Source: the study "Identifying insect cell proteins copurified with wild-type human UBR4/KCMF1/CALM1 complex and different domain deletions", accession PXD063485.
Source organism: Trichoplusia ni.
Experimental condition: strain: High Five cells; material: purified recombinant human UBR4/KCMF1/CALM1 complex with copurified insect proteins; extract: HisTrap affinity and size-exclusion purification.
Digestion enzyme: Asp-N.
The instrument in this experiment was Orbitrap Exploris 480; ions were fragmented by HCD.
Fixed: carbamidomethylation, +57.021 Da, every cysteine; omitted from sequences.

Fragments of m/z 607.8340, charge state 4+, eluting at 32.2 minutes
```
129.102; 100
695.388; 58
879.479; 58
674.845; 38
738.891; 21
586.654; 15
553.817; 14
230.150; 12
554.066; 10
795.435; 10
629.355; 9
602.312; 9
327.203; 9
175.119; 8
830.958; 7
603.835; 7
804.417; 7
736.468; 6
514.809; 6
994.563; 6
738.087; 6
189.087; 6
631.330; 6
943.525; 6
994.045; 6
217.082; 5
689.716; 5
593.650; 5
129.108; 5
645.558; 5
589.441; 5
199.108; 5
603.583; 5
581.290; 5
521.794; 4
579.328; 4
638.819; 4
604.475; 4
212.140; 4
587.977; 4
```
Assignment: DTKPTKPAIKSSTLPRTSSQER
Reliability: 99%
Chemical formula: C102H178N32O36
Calculated monoisotopic mass: 2427.3082 Da
Mass error: -0.5 ppm
Share of listed intensity explained: 64%
Bond coverage: 11 of 21
Protein: Coiled-coil domain-containing protein AGAP005037 isoform X1 (LOC113504335, A0A7E5WNY7)
Neutral mass: 2427.307 Da
Ion assignments: {"175.12": "y1", "631.33": "y11++", "674.85": "y12++", "738.89": "y13++", "795.44": "y14++", "830.96": "y15++", "879.48": "y16++", "586.65": "y16+++", "943.53": "y17++", "629.36": "y17+++", "994.05": "y18++", "695.39": "y19+++", "521.79": "y19++++", "738.09": "y20+++", "553.82": "y20++++", "217.08": "b2", "189.09": "a2", "603.58": "precursor-NH3++++", "199.11": "PT internal", "212.14": "TK-H2O internal", "230.15": "TK internal", "327.20": "TKP internal", "554.07": "y20++++ isotope", "603.84": "precursor-NH3++++ isotope"}